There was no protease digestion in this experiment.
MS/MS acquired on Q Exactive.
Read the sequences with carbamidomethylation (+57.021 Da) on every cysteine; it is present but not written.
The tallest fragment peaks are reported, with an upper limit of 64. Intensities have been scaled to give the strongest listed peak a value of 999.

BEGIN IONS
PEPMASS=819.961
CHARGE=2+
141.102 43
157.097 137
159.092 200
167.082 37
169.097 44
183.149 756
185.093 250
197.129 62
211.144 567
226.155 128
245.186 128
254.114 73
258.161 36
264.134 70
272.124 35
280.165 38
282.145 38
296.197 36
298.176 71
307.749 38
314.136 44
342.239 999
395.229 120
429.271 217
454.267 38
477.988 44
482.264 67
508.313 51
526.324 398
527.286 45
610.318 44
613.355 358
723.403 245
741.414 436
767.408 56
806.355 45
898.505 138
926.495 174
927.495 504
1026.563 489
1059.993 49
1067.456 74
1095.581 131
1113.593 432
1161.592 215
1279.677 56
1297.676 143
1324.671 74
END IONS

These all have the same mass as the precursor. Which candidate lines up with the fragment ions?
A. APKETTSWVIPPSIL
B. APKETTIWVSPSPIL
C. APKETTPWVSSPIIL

Best fit: B

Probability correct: 0.99
Interpreted peaks: 141.10 -> a2, 157.10 -> SP-CO internal, 159.09 -> imm(W), 167.08 -> SP-H2O internal, 169.10 -> b2, 183.15 -> PI-CO internal, 185.09 -> SP internal, 211.14 -> PI internal, 226.16 -> PK internal, 245.19 -> y2, 254.11 -> SPS-H2O internal, 264.13 -> PSP-H2O internal, 272.12 -> SPS internal, 280.17 -> b3-NH3, 282.15 -> PSP internal, 298.18 -> SPI internal, 342.24 -> y3, 395.23 -> PSPI internal, 429.27 -> y4, 508.31 -> y5-H2O, 526.32 -> y5, 527.29 -> b5, 610.32 -> b6-H2O, 613.36 -> y6, 723.40 -> b7-H2O, 741.41 -> b7, 898.51 -> y8, 927.50 -> b8, 1026.56 -> b9, 1095.58 -> b10-H2O, 1113.59 -> b10, 1279.68 -> b12-H2O, 1297.68 -> b12